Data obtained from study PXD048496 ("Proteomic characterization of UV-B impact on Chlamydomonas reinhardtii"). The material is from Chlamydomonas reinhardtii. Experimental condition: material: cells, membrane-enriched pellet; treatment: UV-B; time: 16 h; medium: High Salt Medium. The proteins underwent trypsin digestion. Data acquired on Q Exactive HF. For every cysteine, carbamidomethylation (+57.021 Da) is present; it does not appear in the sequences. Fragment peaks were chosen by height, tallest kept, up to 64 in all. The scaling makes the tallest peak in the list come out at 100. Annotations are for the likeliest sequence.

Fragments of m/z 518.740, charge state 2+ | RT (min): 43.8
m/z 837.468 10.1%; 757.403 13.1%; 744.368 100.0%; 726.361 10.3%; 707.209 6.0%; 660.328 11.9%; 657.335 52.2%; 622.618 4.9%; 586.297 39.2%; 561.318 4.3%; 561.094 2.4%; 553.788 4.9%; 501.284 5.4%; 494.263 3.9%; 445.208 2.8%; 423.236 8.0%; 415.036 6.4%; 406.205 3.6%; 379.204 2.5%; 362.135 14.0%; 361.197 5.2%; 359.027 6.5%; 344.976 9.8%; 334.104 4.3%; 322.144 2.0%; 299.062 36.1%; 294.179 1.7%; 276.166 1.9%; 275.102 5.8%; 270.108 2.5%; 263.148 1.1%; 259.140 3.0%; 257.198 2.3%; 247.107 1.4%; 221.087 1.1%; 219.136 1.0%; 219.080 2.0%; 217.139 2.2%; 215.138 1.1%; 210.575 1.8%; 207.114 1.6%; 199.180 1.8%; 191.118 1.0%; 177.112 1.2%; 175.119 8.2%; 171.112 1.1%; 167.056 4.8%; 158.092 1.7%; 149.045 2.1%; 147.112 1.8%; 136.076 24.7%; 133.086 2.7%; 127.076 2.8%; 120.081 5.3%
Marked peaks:
175.119  y1
276.166  y2
423.236  y3
586.297  y4
657.335  y5
744.368  y6
158.092  y1-NH3
259.140  y2-NH3
406.205  y3-NH3
726.361  y6-H2O
445.208  y7-H2O++
275.102  b2-H2O
362.135  b3-H2O
120.081  Imm-F
136.076  Imm-Y
Interpretation: (ac)-SYSAYFTR, probability 0.99
PTMs: acetylation on the N-terminus | Calculated monoisotopic mass: 1035.4662 Da | Share of listed intensity explained: 61% | Bond coverage: 6 of 7 | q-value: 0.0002 | Organism: Chlamydomonas reinhardtii